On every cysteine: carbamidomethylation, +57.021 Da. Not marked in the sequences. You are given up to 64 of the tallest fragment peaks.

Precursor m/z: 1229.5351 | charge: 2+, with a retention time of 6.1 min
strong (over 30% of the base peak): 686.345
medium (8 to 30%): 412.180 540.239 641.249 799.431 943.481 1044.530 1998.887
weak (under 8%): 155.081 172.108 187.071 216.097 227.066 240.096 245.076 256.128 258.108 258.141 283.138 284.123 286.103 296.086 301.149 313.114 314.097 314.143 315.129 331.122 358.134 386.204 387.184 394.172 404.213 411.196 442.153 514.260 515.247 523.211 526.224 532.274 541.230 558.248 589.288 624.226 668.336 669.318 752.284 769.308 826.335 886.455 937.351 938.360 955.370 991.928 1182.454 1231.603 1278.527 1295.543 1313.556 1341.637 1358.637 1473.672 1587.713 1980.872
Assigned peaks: y3 +QEK = 404.213 | y4 +Q = 532.274 | y5 +G = 589.288 | y6 +P = 686.345 | y7 +L = 799.431 | y8 +S = 886.455 | y9 +G = 943.481 | y10 +T = 1044.530 | y13 +QGE = 1358.637 | y14 +D = 1473.672 | y15 +N = 1587.713 | y19 = 1998.887 | b2 +ED = 245.076 | y2-H2O = 258.141 | y3-H2O = 386.204 | y3-NH3 = 387.184 | y4-H2O = 514.260 | y4-NH3 = 515.247 | y6-H2O = 668.336 | y6-NH3 = 669.318 | y13-NH3 = 1341.637 | y19-H2O = 1980.872 | b2-H2O = 227.066 | b3-H2O = 314.097 | b4-H2O = 442.153 | int(PG) = 155.081 | int(GE) = 187.071 | int(SQ) = 216.097 | int(EQ-H2O) = 240.096 | int(EQ) = 258.108 | int(QPG) = 283.138 | int(PGE) = 284.123 | int(DSQ-H2O) = 313.114 | int(GQQ) = 314.143 | int(GEQ) = 315.129 | int(DSQ) = 331.122 | int(QND) = 358.134 | int(PGQQ) = 411.196 | int(QPGE) = 412.180 | int(PGEQN) = 526.224 | int(PGQQE) = 540.239 | int(PGEQND) = 641.249
Peptide call: EDSQPGEQNDQGETGSLPGQQEK (near certain, 99%)
Modified residues: none
Molecular formula: C97H152N30O45
Mass error: +1.2 ppm
Share of listed intensity explained: 83%
Bond coverage: 13 of 22
Precursor neutral mass: 2457.056 Da
Residues the ladder does not order: E1-D2, S3-Q4, P5-Q8, Q11-E13, Q21-K23

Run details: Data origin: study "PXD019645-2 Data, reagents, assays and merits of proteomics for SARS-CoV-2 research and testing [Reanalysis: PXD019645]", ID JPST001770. The protease here was trypsin. Instrument for these spectra: Orbitrap Fusion Lumos.